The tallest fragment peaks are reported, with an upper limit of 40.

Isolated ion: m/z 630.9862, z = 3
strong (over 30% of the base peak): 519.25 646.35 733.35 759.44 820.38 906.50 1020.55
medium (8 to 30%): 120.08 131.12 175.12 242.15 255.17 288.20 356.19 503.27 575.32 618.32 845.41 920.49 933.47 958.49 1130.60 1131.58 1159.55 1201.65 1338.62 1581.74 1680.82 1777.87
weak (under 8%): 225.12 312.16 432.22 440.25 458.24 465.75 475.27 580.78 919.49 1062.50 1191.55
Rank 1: LPVDKFEELSDVSQER - 99%
Chemical formula: C82H131N21O30
Monoisotopic mass: 1889.9371 Da
Matched intensity: 41%
Cleavages seen: 13 of 15
Organism: Trichoplusia ni
Neutral mass: 1889.937 Da
Order not shown by the fragments: D4-K5, Q14-E15
Assignments: {"175.12": "y1", "432.22": "y3", "519.25": "y4", "618.32": "y5", "733.35": "y6", "820.38": "y7", "933.47": "y8", "1062.50": "y9", "1191.55": "y10", "1338.62": "y11", "1581.74": "y13", "1680.82": "y14", "1777.87": "y15", "958.49": "b8", "312.16": "internal-PVD", "440.25": "internal-PVDK", "120.08": "imm. F"}

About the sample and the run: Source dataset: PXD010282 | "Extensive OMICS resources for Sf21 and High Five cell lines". The study's record names Spodoptera frugiperda and Trichoplusia ni. Conditions of this sample: strain: High Five; material: cells; extract: tryptic peptides, high pH reversed-phase prefractionated; method: MaxQuant Andromeda peak list, HCD FTMS. The proteins underwent trypsin digestion. Charge deconvolution was applied to those fragments whose charge was readable.